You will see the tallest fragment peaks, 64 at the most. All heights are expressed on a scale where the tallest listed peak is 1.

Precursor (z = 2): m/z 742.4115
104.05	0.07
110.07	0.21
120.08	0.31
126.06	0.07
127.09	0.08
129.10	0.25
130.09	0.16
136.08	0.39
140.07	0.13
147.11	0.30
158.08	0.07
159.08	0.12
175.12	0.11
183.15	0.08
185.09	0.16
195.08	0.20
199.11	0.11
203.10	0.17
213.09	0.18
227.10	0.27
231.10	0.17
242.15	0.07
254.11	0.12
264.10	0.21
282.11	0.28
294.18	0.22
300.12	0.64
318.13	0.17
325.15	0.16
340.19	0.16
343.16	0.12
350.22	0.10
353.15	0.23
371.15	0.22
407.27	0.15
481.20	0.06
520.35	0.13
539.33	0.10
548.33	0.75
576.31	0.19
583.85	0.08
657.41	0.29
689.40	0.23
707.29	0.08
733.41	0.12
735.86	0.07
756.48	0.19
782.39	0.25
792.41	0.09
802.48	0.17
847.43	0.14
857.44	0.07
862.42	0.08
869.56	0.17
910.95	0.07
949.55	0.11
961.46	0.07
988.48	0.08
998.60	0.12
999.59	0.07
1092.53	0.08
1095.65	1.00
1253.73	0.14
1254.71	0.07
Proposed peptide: ETSAPELVHILFK
Assignment confidence: 0.99
Monoisotopic mass: 1482.8082 Da
Intensity explained: 65%
Bonds covered: 11 of 12
From protein: Epidermal growth factor receptor kinase substrate 8-like protein 3 (EPS8L3, Q8TE67)
Residues: 307-319
Protein's organism: Homo sapiens
Measured neutral mass: 1482.808 Da
Residues the ladder does not order: E1-T2
Fragment annotation: {"y1+ +K": 147.11, "y2+ +F": 294.18, "y3+ +L": 407.27, "y4+ +I": 520.35, "y5+ +H": 657.41, "y6+ +V": 756.48, "y7+ +L": 869.56, "y8+ +E": 998.60, "y9+ +P": 1095.65, "y9++": 548.33, "y10++ +A": 583.85, "y11+ +S": 1253.73, "b2+ +ET": 231.10, "b3+ +S": 318.13, "y1-H2O+": 129.10, "y1-NH3+": 130.09, "y9-H2O++": 539.33, "b2-H2O+": 213.09, "b3-H2O+": 300.12, "b4-H2O+": 371.15, "a2+": 203.10, "p-H2O++": 733.41, "int(SA)": 159.08, "int(PE-CO)": 199.11, "int(PE)": 227.10, "int(PEL)": 340.19, "int(LVH)": 350.22, "int(PELVH)": 576.31, "int(PELVHI)": 689.40, "imm(H)": 110.07, "imm(F)": 120.08}

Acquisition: Sample organism: Homo sapiens. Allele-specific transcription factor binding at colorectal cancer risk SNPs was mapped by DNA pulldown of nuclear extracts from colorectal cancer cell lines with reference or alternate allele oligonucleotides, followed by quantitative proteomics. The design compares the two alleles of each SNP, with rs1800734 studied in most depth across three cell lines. Recorded for this sample: strain: LoVo. Digestion: trypsin. Precursor fragmentation: HCD.